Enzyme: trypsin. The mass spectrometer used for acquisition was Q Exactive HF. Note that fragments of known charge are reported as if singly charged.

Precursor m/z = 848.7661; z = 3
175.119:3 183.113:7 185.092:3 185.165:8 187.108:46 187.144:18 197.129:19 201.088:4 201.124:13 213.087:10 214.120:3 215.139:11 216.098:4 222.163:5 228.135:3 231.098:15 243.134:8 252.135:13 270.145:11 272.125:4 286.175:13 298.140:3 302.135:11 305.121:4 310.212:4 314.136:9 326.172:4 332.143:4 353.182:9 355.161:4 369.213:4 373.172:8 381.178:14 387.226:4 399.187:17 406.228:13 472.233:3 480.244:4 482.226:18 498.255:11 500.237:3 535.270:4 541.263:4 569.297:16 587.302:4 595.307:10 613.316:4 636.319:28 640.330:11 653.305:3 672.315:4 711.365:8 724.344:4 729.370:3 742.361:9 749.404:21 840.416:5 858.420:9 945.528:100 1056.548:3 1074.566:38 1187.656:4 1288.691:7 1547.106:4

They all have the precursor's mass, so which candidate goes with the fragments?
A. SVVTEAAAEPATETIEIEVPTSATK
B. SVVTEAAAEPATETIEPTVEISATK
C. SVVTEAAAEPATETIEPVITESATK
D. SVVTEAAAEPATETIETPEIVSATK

C = SVVTEAAAEPATETIEPVITESATK. b and y ions matched: 11 for A, 11 for B, 14 for C and 11 for D.

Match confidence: 0.99
Interpreted peaks: 406.228 [y4], 535.270 [y5], 636.319 [y6], 749.404 [y7], 945.528 [y9], 1074.566 [y10], 1187.656 [y11], 1288.691 [y12], 187.108 [b2], 286.175 [b3], 387.226 [b4], 587.302 [b6], 729.370 [b8], 858.420 [b9], 1056.548 [y10-H2O], 369.213 [b4-H2O], 498.255 [b5-H2O], 569.297 [b6-H2O], 640.330 [b7-H2O], 711.365 [b8-H2O], 840.416 [b9-H2O], 183.113 [internal-VT-H2O], 187.144 [internal-TI-CO], 197.129 [internal-PV], 201.088 [internal-EA], 201.124 [internal-VT], 213.087 [internal-TE-H2O], 214.120 [internal-AAA], 215.139 [internal-TI], 231.098 [internal-TE], 243.134 [internal-IE], 252.135 [internal-PAT-H2O], 270.145 [internal-PAT], 272.125 [internal-EAA], 298.140 [internal-AEP], 302.135 [internal-TEA], 310.212 [internal-PVI], 314.136 [internal-TET-H2O], 326.172 [internal-EPV], 332.143 [internal-TET], 373.172 [internal-TEAA], 399.187 [internal-EPAT], 500.237 [internal-PATET], 613.316 [internal-PATETI]